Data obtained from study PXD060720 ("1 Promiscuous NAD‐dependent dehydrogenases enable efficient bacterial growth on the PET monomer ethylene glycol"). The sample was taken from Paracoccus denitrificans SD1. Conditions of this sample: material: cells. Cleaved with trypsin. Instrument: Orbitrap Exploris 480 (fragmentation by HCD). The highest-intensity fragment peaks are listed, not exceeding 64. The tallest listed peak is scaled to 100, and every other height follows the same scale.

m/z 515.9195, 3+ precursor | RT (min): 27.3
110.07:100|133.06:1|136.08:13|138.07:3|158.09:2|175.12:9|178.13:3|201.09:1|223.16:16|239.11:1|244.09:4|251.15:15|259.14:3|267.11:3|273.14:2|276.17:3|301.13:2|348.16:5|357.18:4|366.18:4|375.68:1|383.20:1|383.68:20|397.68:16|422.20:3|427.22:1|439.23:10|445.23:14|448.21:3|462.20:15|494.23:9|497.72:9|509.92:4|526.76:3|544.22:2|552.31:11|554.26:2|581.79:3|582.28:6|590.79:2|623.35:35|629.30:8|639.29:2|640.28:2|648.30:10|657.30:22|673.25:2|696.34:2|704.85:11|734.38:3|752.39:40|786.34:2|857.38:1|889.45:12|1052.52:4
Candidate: HLDQYHEALYTR
Assignment confidence: confident
Elemental formula: C69H100N20O21
Mass error: -0.3 ppm
Share of listed intensity explained: 91%
Bond coverage: 11 of 11
Observed mass: 1544.737 Da
Order taken from the database: none
Annotation: 110.07 immonium H, 752.39 y6, 623.35 y5, 657.30 b5, 223.16 a2, 397.68 b6^2, 251.15 b2, 462.20 b7^2, 445.23 y7^2, 136.08 immonium Y, 889.45 y7, 552.31 y4, 704.85 y11^2, 648.30 y10^2, 439.23 y3, 494.23 b4, 497.72 b8^2, 175.12 y1, 629.30 a5, 582.28 y9-NH3^2, 348.16 b3-H2O, 366.18 b3, 244.09 int(DQ), 357.18 int(LDQ), 509.92 precursor-H2O^3, 1052.52 y8, 581.79 y9-H2O^2, 276.17 y2, 422.20 y3-NH3, 267.11 int(HE), 259.14 y2-NH3, 734.38 y6-H2O, 526.76 y8^2, 639.29 b5-H2O, 544.22 int(DQYH), 301.13 int(YH), 554.26 b9^2, 158.09 y1-NH3, 590.79 y9^2, 273.14 int(YH-CO), 239.11 int(HE-CO), 201.09 int(EA)